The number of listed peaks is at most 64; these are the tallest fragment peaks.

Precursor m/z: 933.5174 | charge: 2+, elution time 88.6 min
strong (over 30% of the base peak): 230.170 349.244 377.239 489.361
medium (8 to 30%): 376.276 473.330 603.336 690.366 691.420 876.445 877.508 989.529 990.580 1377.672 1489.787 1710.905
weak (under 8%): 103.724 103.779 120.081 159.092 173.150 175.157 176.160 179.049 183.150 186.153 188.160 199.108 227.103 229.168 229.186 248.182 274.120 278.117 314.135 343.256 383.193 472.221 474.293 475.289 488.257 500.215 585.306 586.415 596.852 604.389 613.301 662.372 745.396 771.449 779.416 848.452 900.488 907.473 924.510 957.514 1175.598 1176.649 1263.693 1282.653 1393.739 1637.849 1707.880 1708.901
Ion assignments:
  376.276 y1 +K[TMT6plex]
  489.361 y2 +I
  604.389 y3 +D
  691.420 y4 +S
  877.508 y5 +W
  990.580 y6 +L
  1176.649 y7 +W
  1263.693 y8 +S
  1489.787 y10 +PE
  745.396 y10 2+
  377.239 b1 +[TMT6plex]-F
  474.293 b2 +P
  603.336 b3 +E
  690.366 b4 +S
  876.445 b5 +W
  989.529 b6 +L
  1175.598 b7 +W
  1377.672 b9 +SD
  349.244 a1
  662.372 a4
  848.452 a5
  924.510 p-H2O 2+
  199.108 int. PE-CO
  227.103 int. PE
  274.120 int. SW
  314.135 int. PES
  500.215 int. PESW
  613.301 int. PESWL
  120.081 F immonium
  159.092 W immonium
  230.170 cleaved tag
Possible peptides:
1. [TMT6plex]-FPESWLWSDIK[TMT6plex], probability 99%
Precursor mass error: +3.9 ppm; Explained intensity: 77%; Backbone bonds with an ion: 10 of 10; Observed mass: 1865.020 Da; Order not shown by the fragments: none

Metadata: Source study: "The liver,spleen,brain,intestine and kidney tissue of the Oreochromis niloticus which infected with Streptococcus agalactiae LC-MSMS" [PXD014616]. Organism of origin: Oreochromis niloticus niloticus. The sample: fraction: 5. The digest was prepared with trypsin. For these measurements the instrument was Q Exactive and fragmentation was done by HCD.